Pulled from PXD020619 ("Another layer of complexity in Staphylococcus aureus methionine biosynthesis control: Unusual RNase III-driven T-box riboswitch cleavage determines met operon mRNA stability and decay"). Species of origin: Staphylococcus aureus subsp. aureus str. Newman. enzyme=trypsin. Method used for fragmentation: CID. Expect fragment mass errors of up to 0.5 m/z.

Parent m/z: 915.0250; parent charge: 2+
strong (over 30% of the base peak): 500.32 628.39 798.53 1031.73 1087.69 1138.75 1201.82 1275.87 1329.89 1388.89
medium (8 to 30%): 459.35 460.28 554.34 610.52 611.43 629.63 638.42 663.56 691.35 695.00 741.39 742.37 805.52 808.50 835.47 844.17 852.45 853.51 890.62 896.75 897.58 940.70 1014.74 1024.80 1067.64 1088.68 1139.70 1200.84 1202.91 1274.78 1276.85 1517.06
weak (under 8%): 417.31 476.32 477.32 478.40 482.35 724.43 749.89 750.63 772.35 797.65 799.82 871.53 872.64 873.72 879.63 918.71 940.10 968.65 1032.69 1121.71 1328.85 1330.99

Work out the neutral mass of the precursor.
By the relation M = (m/z − 1.00728) × 2, M is 1828.035 Da.

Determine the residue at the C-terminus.
Arginine, i.e. R.

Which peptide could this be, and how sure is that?
AAAVQIHNLLGIQPFAR[Label:13C(6)15N(4)] - 0.99

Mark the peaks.
y4 = 500.32 | y5 = 628.39 | y6 = 741.39 | y7 = 798.53 | y9 = 1024.80 | y10 = 1138.75 | y11 = 1275.87 | y11 2+ = 638.42 | y12 = 1388.89 | y12 2+ = 695.00 | y13 = 1517.06 | y14 2+ = 808.50 | y15 2+ = 844.17 | y16 2+ = 879.63 | b6 = 554.34 | b7 = 691.35 | b8 = 805.52 | b9 = 918.71 | b10 = 1031.73 | b12 = 1201.82 | b13 = 1329.89 | y4-H2O = 482.35 | y6-NH3 = 724.43 | y10-NH3 = 1121.71 | b10-NH3 = 1014.74 | a7 = 663.56 | a9 = 890.62 | y6 iso1 = 742.37 | b10 iso1 = 1032.69 | y10 iso1 = 1139.70 | b12 iso1 = 1202.91 | y11 iso1 = 1276.85 | b13 iso1 = 1330.99

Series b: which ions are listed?
b6, b7, b8, b9, b10, b12 and b13.

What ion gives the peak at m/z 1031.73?
m/z 1031.73 is due to b10, that is, the first 10 residues (AAAVQIHNLL), charge 1+.